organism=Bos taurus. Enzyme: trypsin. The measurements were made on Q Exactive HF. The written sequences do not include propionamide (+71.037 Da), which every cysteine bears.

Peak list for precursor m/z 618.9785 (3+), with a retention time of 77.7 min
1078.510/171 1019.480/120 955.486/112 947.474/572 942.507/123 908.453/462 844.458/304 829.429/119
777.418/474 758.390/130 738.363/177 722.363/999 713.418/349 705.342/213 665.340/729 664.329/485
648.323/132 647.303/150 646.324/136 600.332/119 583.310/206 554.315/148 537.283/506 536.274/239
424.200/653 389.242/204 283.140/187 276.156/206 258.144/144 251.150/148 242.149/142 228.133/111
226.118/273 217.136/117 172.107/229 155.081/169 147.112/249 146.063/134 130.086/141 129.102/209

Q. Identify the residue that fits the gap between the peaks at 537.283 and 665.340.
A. With a residue mass of 128.059, glutamine (Q) matches the gap of 128.057.

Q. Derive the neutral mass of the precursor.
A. 1853.914 Da, obtained as 3 × (m/z − 1.00728).

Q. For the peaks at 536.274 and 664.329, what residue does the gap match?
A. With a residue mass of 128.059, glutamine (Q) matches the gap of 128.055.

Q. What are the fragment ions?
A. b6 = 722.363, b5 = 665.340, b3 = 424.200, b8 = 947.474, b4 = 537.283, y5 = 664.329, y6 = 777.418, y7 = 908.453, y6-64 = 713.418, y7-64 = 844.458, int(PQ) = 226.118, y1 = 147.112, y4 = 536.274, b6-17 = 705.342, y1-18 = 129.102, y2 = 276.156, y3 = 389.242, int(QGP) = 283.140, b9 = 1078.510, int(GP) = 155.081, y5-17 = 647.303, int(LH) = 251.150, y2-18 = 258.144, int(LQ) = 242.149, y1-17 = 130.086, y5-18 = 646.324, a1 = 146.063, b5-17 = 648.323, y8-17 = 1019.480, y5-64 = 600.332

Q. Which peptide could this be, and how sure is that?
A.
* [Acetyl]-MLHLQGPQMLQM[Oxidation]LEK 99%
Probably mixed in: IGGVQQDTILAEGLHFR, charge 3, m/z 618.67; its peaks: b3 = 228.133, y6 = 758.390, y7 = 829.429, y8 = 942.507